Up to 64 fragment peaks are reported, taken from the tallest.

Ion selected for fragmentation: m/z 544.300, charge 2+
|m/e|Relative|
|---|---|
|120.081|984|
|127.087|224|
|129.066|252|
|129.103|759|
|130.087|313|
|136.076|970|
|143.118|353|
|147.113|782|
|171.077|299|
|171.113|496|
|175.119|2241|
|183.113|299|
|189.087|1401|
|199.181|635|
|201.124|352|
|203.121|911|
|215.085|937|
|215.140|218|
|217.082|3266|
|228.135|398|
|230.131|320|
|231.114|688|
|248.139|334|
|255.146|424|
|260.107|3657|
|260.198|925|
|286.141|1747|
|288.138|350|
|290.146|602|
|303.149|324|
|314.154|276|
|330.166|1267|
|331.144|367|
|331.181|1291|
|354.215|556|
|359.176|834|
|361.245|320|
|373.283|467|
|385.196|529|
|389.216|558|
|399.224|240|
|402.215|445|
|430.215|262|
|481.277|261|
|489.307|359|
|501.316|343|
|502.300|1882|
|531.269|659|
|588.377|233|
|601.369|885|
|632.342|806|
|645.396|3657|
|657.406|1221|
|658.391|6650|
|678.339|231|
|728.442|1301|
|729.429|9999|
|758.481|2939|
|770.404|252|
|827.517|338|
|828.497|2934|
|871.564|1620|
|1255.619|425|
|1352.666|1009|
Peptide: AGMVAGVIVN[Deamidated]R - confident, 99%
Calculated mass: 1086.5856 Da
Intensity explained: 48%
Bonds covered: 9 of 10
Precursor neutral mass: 1086.585 Da
Stretches of unproven order: A1-G2
Fragment assignments:
ion	m/z
b2	129.066
int. VA-CO	143.118
int. VA	171.113
y1	175.119
int. VAG	228.135
b3	260.107
int. GMV	288.138
y2	290.146
a4	331.181
b4	359.176
y3	389.216
a5	402.215
b5	430.215
y4	502.300
y5	601.369
y6	658.391
y7	729.429
y8	828.497

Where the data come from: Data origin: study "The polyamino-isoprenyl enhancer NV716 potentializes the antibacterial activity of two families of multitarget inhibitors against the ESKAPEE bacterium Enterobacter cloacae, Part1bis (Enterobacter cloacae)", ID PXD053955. The biological material was derived from Enterobacter cloacae. Sample details: strain: ATCC 23355; material: cell lysate; extract: streptavidin enrichment of click-labelled proteins. Protein digestion was performed with trypsin. These spectra were measured on Q Exactive Plus. The peak lists were processed by MaxQuant, which moves fragments of known charge to their 1+ m/z.